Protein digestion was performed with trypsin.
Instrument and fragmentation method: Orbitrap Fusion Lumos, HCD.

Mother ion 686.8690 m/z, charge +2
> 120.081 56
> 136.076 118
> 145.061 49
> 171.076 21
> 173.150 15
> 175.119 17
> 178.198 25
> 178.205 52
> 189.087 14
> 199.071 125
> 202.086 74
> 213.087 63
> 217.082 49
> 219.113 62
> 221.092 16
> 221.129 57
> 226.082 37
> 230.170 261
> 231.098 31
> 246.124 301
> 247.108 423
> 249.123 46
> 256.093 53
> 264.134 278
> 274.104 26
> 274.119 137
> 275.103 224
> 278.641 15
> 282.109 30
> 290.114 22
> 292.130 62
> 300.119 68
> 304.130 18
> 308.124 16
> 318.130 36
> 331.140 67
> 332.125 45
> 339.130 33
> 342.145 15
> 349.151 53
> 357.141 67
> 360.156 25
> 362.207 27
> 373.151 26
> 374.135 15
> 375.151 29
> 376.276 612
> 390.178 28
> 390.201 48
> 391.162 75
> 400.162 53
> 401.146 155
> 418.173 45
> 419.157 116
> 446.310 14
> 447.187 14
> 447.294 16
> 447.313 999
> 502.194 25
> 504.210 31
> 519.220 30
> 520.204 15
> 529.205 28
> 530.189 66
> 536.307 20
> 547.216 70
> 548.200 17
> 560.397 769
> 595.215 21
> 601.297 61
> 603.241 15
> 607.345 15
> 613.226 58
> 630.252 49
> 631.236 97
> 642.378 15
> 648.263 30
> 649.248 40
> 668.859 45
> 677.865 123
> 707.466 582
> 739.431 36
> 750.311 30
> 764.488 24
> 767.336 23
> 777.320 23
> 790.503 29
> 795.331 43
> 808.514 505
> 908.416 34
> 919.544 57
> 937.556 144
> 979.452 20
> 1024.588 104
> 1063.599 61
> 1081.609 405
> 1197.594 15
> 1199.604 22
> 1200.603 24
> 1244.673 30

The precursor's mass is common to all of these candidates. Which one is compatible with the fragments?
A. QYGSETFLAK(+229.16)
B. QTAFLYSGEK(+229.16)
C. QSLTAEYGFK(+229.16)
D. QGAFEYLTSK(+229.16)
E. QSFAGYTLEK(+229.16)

A, sequence QYGSETFLAK(+229.16).

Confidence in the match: firm
Peak assignments: y1 (376.28), y2 (447.31), y3 (560.40), y4 (707.47), y5 (808.51), y6 (937.56), y7 (1024.59), y8 (1081.61), y9 (1244.67), b2 (292.13), b3 (349.15), y5-H2O (790.50), y6-H2O (919.54), y8-H2O (1063.60), b2-H2O (274.12), b2-NH3 (275.10), b3-H2O (331.14), b3-NH3 (332.13), b4-H2O (418.17), b4-NH3 (419.16), b5-H2O (547.22), b5-NH3 (548.20), b6-H2O (648.26), b6-NH3 (649.25), b7-H2O (795.33), b8-H2O (908.42), b9-H2O (979.45), a2 (264.13), prec-H2O(2+) (677.87), internal GS (145.06), internal SE-CO (189.09), internal SE-H2O (199.07), internal ET-H2O (213.09), internal SE (217.08), internal YG (221.09), internal TF-CO (221.13), internal ET (231.10), internal TF (249.12), internal GSE-H2O (256.09), internal GSE (274.10), internal YGS-H2O (290.11), internal SET-H2O (300.12), internal YGS (308.12), internal SET (318.13), internal TFL (362.21), internal GSET (375.15), F immonium (120.08), Y immonium (136.08), intact tag (230.17)